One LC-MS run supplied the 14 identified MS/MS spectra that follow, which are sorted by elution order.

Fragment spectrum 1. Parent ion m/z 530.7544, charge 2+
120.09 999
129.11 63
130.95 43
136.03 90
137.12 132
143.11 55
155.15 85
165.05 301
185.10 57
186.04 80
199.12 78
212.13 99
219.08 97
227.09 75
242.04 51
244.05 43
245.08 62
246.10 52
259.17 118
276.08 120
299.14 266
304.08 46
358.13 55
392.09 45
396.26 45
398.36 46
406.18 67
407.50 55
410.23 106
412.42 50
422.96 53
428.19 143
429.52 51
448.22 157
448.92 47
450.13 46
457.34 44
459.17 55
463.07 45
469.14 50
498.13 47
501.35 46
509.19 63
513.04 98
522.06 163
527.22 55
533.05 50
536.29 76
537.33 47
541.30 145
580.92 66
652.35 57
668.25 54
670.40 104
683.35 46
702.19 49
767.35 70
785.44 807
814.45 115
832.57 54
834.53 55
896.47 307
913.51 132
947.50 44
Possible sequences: {"FQDELESGK[Label:13C(6)15N(2)]": "99%"}
Mods: a heavy SILAC label on K9
Error: -2.0 ppm
Source protein: U2 snRNP-associated SURP motif-containing protein (U2SURP, O15042)
Protein positions: 854-862
Organism: Homo sapiens
Observed mass: 1059.494 Da
Explained peaks:
* 155.15 = y1
* 212.13 = y2
* 299.14 = y3
* 428.19 = y4
* 541.30 = y5
* 670.40 = y6
* 785.44 = y7
* 913.51 = y8
* 457.34 = y8 2+
* 276.08 = b2
* 137.12 = y1-H2O
* 410.23 = y4-H2O
* 652.35 = y6-H2O
* 767.35 = y7-H2O
* 896.47 = y8-NH3
* 448.22 = y8-H2O 2+
* 259.17 = b2-NH3
* 522.06 = parent-H2O 2+

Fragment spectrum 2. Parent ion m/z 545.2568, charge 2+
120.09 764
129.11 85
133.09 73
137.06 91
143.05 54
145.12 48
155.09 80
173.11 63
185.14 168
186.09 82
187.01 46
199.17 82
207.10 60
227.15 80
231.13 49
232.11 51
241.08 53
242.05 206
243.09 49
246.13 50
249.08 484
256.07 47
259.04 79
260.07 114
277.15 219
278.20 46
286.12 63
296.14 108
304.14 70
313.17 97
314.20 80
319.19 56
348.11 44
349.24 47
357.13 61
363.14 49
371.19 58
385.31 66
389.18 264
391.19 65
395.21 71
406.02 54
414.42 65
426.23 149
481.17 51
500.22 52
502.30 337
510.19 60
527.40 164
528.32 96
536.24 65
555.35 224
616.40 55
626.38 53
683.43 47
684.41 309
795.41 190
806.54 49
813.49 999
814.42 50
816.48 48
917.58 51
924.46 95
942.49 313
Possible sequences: {"FEEEELQR[Label:13C(6)15N(4)]": "99%"}
Mods: a heavy SILAC label on R8
Error: -2.1 ppm
Source protein: ATP-dependent RNA helicase DDX54 (DDX54, Q8TDD1)
Protein positions: 552-559
Organism: Homo sapiens
Observed mass: 1088.499 Da
Explained peaks:
* 185.14 = y1
* 313.17 = y2
* 426.23 = y3
* 555.35 = y4
* 684.41 = y5
* 813.49 = y6
* 942.49 = y7
* 277.15 = b2
* 296.14 = y2-NH3
* 795.41 = y6-H2O
* 924.46 = y7-H2O
* 259.04 = b2-H2O
* 260.07 = b2-NH3
* 389.18 = b3-NH3
* 249.08 = a2
* 536.24 = parent-H2O 2+
* 814.42 = y6 M+1

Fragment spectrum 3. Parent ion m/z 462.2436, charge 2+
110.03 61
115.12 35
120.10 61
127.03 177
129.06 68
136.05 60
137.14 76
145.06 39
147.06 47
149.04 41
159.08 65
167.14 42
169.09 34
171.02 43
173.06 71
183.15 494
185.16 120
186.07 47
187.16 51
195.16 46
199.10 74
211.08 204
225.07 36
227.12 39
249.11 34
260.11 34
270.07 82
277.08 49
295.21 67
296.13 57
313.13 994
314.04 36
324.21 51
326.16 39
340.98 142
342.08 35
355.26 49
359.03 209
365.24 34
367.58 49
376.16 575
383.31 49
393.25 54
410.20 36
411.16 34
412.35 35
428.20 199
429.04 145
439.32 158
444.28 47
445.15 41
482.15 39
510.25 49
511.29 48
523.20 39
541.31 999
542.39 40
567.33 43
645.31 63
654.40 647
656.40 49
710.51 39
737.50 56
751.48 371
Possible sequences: {"GDPLLDQR[Label:13C(6)15N(4)]": "99%"}
Mods: a heavy SILAC label on R8
Error: -2.3 ppm
Source protein: U5 small nuclear ribonucleoprotein 200 kDa helicase (SNRNP200, O75643)
Protein positions: 945-952
Organism: Homo sapiens
Observed mass: 922.473 Da
Explained peaks:
* 185.16 = y1
* 313.13 = y2
* 428.20 = y3
* 541.31 = y4
* 654.40 = y5
* 751.48 = y6
* 376.16 = y6 2+
* 173.06 = b2
* 270.07 = b3
* 383.31 = b4
* 167.14 = y1-H2O
* 295.21 = y2-H2O
* 410.20 = y3-H2O
* 365.24 = b4-H2O
* 145.06 = a2
* 542.39 = y4 M+1

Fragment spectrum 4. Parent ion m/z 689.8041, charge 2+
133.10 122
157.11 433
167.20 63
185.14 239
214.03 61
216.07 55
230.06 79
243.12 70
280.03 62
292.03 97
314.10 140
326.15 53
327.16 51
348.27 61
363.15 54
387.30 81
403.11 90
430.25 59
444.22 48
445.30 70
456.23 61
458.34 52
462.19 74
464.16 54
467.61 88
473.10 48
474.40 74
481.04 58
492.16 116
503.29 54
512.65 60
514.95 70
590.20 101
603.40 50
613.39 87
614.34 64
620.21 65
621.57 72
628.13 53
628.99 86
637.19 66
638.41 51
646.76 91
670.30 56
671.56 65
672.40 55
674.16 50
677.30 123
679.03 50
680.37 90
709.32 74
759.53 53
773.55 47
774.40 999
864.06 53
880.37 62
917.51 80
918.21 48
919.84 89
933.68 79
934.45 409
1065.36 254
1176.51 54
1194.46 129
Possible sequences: {"ALEMC[Carbamidomethyl]PSC[Carbamidomethyl]FQK[Label:13C(6)15N(2)]": "99%"}
Mods: carbamidomethylation on C5, carbamidomethylation on C8 and a heavy SILAC label on K11
Error: -2.5 ppm
Source protein: Tetratricopeptide repeat protein 1 (TTC1, Q99614)
Protein positions: 142-152
Organism: Homo sapiens
Observed mass: 1377.594 Da
Explained peaks:
* 430.25 = y3
* 590.20 = y4
* 677.30 = y5
* 774.40 = y6
* 934.45 = y7
* 467.61 = y7 2+
* 1065.36 = y8
* 1194.46 = y9
* 185.14 = b2
* 314.10 = b3
* 445.30 = b4
* 1176.51 = y9-H2O
* 167.20 = b2-H2O
* 157.11 = a2

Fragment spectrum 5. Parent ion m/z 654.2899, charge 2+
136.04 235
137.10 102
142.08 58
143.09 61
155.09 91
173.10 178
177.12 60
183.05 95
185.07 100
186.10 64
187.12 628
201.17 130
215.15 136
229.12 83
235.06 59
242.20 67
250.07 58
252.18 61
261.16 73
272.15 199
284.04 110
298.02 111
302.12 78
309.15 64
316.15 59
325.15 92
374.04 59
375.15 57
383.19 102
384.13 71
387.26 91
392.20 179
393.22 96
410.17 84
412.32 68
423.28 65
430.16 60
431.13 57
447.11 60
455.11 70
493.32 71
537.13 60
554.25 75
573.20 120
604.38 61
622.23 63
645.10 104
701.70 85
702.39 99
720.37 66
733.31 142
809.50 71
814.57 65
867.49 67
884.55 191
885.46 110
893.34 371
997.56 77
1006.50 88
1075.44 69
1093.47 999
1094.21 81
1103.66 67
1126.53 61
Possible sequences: {"TISLC[Carbamidomethyl]C[Carbamidomethyl]WDSR[Label:13C(6)15N(4)]": "99%"}
Mods: carbamidomethylation on C5, carbamidomethylation on C6 and a heavy SILAC label on R10
Error: -1.6 ppm
Source protein: Cleavage stimulation factor subunit 1 (CSTF1, Q05048)
Protein positions: 375-384
Organism: Homo sapiens
Observed mass: 1306.565 Da
Explained peaks:
* 185.07 = y1
* 272.15 = y2
* 573.20 = y4
* 733.31 = y5
* 893.34 = y6
* 447.11 = y6 2+
* 1006.50 = y7
* 1093.47 = y8
* 215.15 = b2
* 302.12 = b3
* 1075.44 = y8-H2O
* 284.04 = b3-H2O
* 187.12 = a2
* 387.26 = y3 or a4

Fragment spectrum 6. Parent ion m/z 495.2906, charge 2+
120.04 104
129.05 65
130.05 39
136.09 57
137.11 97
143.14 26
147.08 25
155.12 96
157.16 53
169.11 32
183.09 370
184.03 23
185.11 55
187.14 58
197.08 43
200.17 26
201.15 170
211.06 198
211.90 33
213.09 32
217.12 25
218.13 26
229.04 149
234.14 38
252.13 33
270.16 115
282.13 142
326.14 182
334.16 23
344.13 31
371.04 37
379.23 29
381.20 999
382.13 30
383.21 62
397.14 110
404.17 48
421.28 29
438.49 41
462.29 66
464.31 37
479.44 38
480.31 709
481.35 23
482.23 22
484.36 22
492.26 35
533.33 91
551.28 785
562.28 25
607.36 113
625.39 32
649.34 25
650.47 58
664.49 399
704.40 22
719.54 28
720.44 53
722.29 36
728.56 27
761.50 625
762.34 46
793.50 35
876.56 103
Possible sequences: {"IDPLAPLDK[Label:13C(6)15N(2)]": "99%"}
Mods: a heavy SILAC label on K9
Error: -1.8 ppm
Source protein: Alcohol dehydrogenase class-3 (ADH5, P11766)
Protein positions: 160-168
Organism: Homo sapiens
Observed mass: 988.567 Da
Explained peaks:
* 155.12 = y1
* 270.16 = y2
* 383.21 = y3
* 480.31 = y4
* 551.28 = y5
* 664.49 = y6
* 761.50 = y7
* 381.20 = y7 2+
* 876.56 = y8
* 229.04 = b2
* 326.14 = b3
* 607.36 = b6
* 720.44 = b7
* 137.11 = y1-H2O
* 252.13 = y2-H2O
* 462.29 = y4-H2O
* 533.33 = y5-H2O
* 211.06 = b2-H2O
* 421.28 = b4-H2O
* 492.26 = b5-H2O
* 201.15 = a2
* 481.35 = y4 M+1
* 762.34 = y7 M+1

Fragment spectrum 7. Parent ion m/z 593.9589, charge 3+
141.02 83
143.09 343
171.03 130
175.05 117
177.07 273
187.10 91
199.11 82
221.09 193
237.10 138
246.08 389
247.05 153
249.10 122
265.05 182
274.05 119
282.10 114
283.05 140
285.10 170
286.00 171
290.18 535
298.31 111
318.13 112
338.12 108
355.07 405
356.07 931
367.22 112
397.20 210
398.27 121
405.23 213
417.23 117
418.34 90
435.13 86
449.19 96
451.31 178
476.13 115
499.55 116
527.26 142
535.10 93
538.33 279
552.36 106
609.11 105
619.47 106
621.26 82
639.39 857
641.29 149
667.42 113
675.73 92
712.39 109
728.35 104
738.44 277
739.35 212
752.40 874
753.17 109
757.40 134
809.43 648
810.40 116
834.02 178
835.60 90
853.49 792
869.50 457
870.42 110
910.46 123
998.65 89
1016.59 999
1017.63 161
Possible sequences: {"C[Carbamidomethyl]IPALDSLTPANEDQK[Label:13C(6)15N(2)]": "90%"}
Mods: carbamidomethylation on C1 and a heavy SILAC label on K16
Error: -2.9 ppm
Source protein: 60 kDa heat shock protein, mitochondrial (HSPD1, P10809)
Protein positions: 447-462
Organism: Homo sapiens
Observed mass: 1778.855 Da
Explained peaks:
* 283.05 = y2
* 527.26 = y4
* 641.29 = y5
* 712.39 = y6
* 809.43 = y7
* 405.23 = y7 2+
* 910.46 = y8
* 274.05 = b2
* 757.40 = b7
* 535.10 = b10 2+
* 246.08 = a2

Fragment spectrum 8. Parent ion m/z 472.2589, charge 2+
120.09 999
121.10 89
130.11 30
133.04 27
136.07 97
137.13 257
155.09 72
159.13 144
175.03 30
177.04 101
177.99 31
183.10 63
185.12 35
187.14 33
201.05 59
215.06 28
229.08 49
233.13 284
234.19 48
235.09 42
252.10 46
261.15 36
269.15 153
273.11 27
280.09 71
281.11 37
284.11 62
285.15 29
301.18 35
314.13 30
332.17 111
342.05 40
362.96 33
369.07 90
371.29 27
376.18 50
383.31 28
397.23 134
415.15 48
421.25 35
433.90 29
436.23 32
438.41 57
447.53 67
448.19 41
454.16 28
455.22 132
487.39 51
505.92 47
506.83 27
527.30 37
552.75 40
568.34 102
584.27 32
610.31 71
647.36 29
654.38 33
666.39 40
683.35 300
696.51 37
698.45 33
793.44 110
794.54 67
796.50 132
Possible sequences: {"FLDLWNK[Label:13C(6)15N(2)]": "99%"}
Mods: a heavy SILAC label on K7
Error: -2.3 ppm
Source protein: DCN1-like protein 1 (DCUN1D1, Q96GG9)
Protein positions: 192-198
Organism: Homo sapiens
Observed mass: 942.503 Da
Explained peaks:
* 155.09 = y1
* 269.15 = y2
* 455.22 = y3
* 568.34 = y4
* 683.35 = y5
* 796.50 = y6
* 261.15 = b2
* 376.18 = b3
* 137.13 = y1-H2O
* 252.10 = y2-NH3
* 233.13 = a2
* 647.36 = a5
* 159.13 = immonium W

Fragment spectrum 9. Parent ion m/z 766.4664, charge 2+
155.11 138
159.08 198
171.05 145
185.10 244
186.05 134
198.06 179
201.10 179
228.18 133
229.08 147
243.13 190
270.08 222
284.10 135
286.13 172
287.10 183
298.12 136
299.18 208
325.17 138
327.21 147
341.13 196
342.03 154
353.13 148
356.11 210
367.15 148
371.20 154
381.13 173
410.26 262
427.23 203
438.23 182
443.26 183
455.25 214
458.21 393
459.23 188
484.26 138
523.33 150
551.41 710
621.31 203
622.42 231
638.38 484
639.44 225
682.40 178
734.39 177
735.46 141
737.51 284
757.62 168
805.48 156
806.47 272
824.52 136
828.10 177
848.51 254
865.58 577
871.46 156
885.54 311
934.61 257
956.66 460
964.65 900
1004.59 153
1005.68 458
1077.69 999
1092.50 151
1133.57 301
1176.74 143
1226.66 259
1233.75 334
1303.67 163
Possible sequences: {"LGQGVLVQVSPSLVK[Label:13C(6)15N(2)]": "99%"}
Mods: a heavy SILAC label on K15
Error: -2.8 ppm
Source protein: Exosome complex component RRP4 (EXOSC2, Q13868)
Protein positions: 166-180
Organism: Homo sapiens
Observed mass: 1530.918 Da
Explained peaks:
* 155.11 = y1
* 367.15 = y3
* 551.41 = y5
* 638.38 = y6
* 737.51 = y7
* 865.58 = y8
* 964.65 = y9
* 1077.69 = y10
* 1176.74 = y11
* 1233.75 = y12
* 171.05 = b2
* 299.18 = b3
* 356.11 = b4
* 455.25 = b5
* 848.51 = y8-NH3
* 438.23 = b5-NH3
* 427.23 = a5
* 757.62 = parent-H2O 2+
* 639.44 = y6 M+1

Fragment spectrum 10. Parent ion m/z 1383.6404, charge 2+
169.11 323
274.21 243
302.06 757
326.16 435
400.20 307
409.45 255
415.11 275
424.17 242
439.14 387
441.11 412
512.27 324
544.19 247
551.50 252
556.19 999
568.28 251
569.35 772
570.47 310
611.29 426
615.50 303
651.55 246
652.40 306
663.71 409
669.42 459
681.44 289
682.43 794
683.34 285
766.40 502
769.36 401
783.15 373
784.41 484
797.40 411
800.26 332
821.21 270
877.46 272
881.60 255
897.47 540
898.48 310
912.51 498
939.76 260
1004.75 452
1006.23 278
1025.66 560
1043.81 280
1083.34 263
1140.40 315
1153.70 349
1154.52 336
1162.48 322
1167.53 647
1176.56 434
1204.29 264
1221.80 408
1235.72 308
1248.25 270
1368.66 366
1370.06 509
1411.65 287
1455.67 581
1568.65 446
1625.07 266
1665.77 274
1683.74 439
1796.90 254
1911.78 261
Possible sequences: {"DGELPVEDDIDLSDVELDDLGK[Label:13C(6)15N(2)]DEL": "99%"}
Mods: a heavy SILAC label on K22
Error: -3.0 ppm
Source protein: Protein disulfide-isomerase A6 (PDIA6, Q15084)
Protein positions: 416-440
Organism: Homo sapiens
Observed mass: 2765.266 Da
Explained peaks:
* 569.35 = y5
* 682.43 = y6
* 797.40 = y7
* 912.51 = y8
* 1025.66 = y9
* 1368.66 = y12
* 1455.67 = y13
* 1568.65 = y14
* 1683.74 = y15
* 1796.90 = y16
* 1911.78 = y17
* 1176.56 = y21 2+
* 302.06 = b3
* 415.11 = b4
* 611.29 = b6
* 1083.34 = b10
* 1665.77 = y15-H2O
* 274.21 = a3
* 512.27 = y4 or b5
* 570.47 = y5 M+1
* 683.34 = y6 M+1

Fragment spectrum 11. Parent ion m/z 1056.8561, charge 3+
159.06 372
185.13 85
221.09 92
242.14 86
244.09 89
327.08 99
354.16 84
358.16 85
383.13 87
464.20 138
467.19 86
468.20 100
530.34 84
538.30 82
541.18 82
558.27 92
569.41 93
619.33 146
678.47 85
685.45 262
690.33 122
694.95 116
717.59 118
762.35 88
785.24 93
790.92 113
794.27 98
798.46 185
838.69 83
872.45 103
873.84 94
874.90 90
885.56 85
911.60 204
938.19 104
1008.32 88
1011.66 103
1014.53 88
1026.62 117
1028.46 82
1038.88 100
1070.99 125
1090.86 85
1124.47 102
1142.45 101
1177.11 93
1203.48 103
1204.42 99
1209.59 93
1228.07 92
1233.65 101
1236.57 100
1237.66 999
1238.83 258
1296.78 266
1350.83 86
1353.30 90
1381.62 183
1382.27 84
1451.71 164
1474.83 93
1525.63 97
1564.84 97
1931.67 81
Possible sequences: {"GYWGLDASAQTTSHELTIPNDLIGC[Carbamidomethyl]IIGR[Label:13C(6)15N(4)]": "99%"}
Mods: carbamidomethylation on C25 and a heavy SILAC label on R29
Error: -3.8 ppm
Source protein: Poly(rC)-binding protein 2 (PCBP2, Q15366)
Protein positions: 277-305
Organism: Homo sapiens
Observed mass: 3167.546 Da
Explained peaks:
* 185.13 = y1
* 242.14 = y2
* 468.20 = y4
* 685.45 = y6
* 798.46 = y7
* 911.60 = y8
* 1026.62 = y9
* 1237.66 = y11
* 619.33 = y11 2+
* 1350.83 = y12
* 1451.71 = y13
* 1564.84 = y14
* 1124.47 = y20 2+
* 1203.48 = y22 2+
* 1296.78 = y24 2+
* 1353.30 = y25 2+
* 1381.62 = y26 2+
* 1474.83 = y27 2+
* 221.09 = b2
* 464.20 = b4
* 838.69 = y15-H2O 2+
* 1177.11 = b22-H2O 2+
* 1233.65 = b12-H2O or b23-H2O 2+
* 159.06 = immonium W
* 1238.83 = y11 M+1

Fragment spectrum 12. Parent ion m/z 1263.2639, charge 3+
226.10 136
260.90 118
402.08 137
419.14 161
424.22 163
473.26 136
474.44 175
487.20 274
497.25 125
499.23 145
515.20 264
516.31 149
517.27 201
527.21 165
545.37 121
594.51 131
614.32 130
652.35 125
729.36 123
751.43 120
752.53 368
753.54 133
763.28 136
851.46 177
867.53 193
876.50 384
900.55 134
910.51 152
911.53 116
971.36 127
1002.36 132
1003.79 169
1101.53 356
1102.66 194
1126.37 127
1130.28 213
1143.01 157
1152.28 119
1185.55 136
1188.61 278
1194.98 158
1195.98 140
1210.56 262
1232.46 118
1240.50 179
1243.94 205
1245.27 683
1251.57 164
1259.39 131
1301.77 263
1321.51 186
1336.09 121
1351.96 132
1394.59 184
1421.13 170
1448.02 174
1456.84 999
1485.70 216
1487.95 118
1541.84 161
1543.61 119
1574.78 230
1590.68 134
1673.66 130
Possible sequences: {"VFDPSC[Carbamidomethyl]GLPYYWNADTDLVSWLSPHDPNSVVTK[Label:13C(6)15N(2)]": "90%"}
Mods: carbamidomethylation on C6 and a heavy SILAC label on K33
Error: -1.5 ppm
Source protein: Polyglutamine-binding protein 1 (PQBP1, O60828)
Protein positions: 55-87
Organism: Homo sapiens
Observed mass: 3786.770 Da
Explained peaks:
* 752.53 = y7
* 867.53 = y8
* 1101.53 = y10
* 1188.61 = y11
* 1301.77 = y12
* 1487.95 = y13
* 1574.78 = y14
* 1002.36 = y18 2+
* 1152.28 = y21 2+
* 1245.27 = y22 2+
* 1456.84 = y25 2+
* 1541.84 = y27 2+
* 763.28 = b7
* 876.50 = b8
* 1485.70 = b12
* 753.54 = y7 M+1
* 1102.66 = y10 M+1

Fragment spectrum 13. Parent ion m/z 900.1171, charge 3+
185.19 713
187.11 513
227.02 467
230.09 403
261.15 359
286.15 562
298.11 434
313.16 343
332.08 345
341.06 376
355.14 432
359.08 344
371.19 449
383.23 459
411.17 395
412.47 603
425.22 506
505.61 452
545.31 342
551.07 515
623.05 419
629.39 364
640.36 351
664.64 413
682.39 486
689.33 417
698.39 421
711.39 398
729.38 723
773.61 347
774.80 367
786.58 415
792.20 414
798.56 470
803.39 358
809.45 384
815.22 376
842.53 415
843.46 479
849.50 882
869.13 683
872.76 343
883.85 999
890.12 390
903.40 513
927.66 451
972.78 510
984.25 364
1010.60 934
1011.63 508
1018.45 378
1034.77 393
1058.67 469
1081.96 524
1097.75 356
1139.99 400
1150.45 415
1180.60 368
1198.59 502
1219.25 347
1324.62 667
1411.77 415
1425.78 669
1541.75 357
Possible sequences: {"TLALLAFDSPEESPFGDLLHTMQR[Label:13C(6)15N(4)]": "90%"}
Mods: a heavy SILAC label on R24
Error: -2.0 ppm
Source protein: Glucose-induced degradation protein 8 homolog (GID8, Q9NWU2)
Protein positions: 146-169
Organism: Homo sapiens
Observed mass: 2697.329 Da
Explained peaks:
* 185.19 = y1
* 313.16 = y2
* 545.31 = y4
* 682.39 = y5
* 1324.62 = y11
* 1411.77 = y12
* 883.85 = y15 2+
* 927.66 = y16 2+
* 1058.67 = y18 2+
* 1150.45 = y20 2+
* 286.15 = b3
* 187.11 = a2

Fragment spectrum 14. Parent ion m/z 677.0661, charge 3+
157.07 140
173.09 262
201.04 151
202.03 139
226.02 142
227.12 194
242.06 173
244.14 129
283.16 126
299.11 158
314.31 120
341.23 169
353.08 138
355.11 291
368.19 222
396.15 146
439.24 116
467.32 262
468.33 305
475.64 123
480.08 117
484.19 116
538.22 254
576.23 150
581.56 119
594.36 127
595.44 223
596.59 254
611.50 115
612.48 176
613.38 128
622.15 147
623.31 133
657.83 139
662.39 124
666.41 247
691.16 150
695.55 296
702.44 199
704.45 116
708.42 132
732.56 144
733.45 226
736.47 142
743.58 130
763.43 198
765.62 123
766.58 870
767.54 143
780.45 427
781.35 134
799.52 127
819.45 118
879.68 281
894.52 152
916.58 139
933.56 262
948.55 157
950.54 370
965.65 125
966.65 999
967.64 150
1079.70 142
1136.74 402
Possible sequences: {"GPQLAAQNLGISLANLLLSK[Label:13C(6)15N(2)]": "98%"}
Mods: a heavy SILAC label on K20
Error: -2.9 ppm
Source protein: Porphobilinogen deaminase (HMBS, P08397)
Protein positions: 326-345
Organism: Homo sapiens
Observed mass: 2028.176 Da
Explained peaks:
* 242.06 = y2
* 468.33 = y4
* 581.56 = y5
* 695.55 = y6
* 766.58 = y7
* 879.68 = y8
* 966.65 = y9
* 1079.70 = y10
* 1136.74 = y11
* 283.16 = b3
* 467.32 = b5
* 666.41 = b7
* 780.45 = b8
* 950.54 = b10
* 894.52 = b18 2+
* 763.43 = b8-NH3
* 767.54 = y7 M+1
* 781.35 = b8 M+1
* 967.64 = y9 M+1

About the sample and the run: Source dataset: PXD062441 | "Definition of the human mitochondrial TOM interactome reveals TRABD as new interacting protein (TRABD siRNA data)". Organism(s): Homo sapiens. Sample conditions: strain: HEK293 Flp-In T-REx; material: whole cell lysate; medium: SILAC DMEM high glucose with 10% dialyzed FBS; time: 72 h after siRNA transfection; silac mix: TRABD siRNA versus non-targeting siRNA. The peptides result from digestion with trypsin. Data were collected with HCD fragmentation on Orbitrap Ascend. Expect fragment mass errors of up to 0.5 m/z.